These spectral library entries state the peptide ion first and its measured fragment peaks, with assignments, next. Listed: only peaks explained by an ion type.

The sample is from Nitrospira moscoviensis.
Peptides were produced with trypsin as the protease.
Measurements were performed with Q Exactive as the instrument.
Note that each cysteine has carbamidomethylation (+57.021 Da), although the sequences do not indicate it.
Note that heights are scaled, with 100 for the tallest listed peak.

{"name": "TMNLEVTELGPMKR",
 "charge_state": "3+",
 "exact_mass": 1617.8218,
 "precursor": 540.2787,
 "mass": [175.118, 183.112, 200.138, 201.122, 203.101, 205.100, 211.107, 215.138, 228.133, 229.117, 231.096, 233.094, 243.133, 246.089, 266.156, 294.666, 303.214, 312.154, 330.165, 347.136, 351.206, 357.174, 406.725, 466.254, 515.786, 531.304, 580.307, 588.326, 636.851, 701.410, 830.452, 931.497, 1030.566, 1159.607],
 "h": [54, 22, 77, 19, 5, 100, 14, 11, 55, 6, 15, 32, 21, 12, 8, 12, 5, 13, 5, 11, 11, 33, 5, 13, 8, 27, 9, 71, 6, 42, 32, 61, 33, 25],
 "ion": ["y1", "int(VT-H2O)", "int(NL-CO)", "int(VT)", "int(TE-CO)", "a2", "int(EV-H2O)", "int(LE-CO)", "int(NL)", "int(EV)", "int(TE)", "b2", "int(LE)", "int(MN)", "y4++", "y5++", "y2", "int(EVT-H2O)", "int(EVT)", "b3", "y6++", "int(NLE)", "y7-H2O++", "y8++", "y9++", "y4", "y10++", "y5", "y11++", "y6", "y7", "y8", "y9", "y10"]}
Conf.: 0.99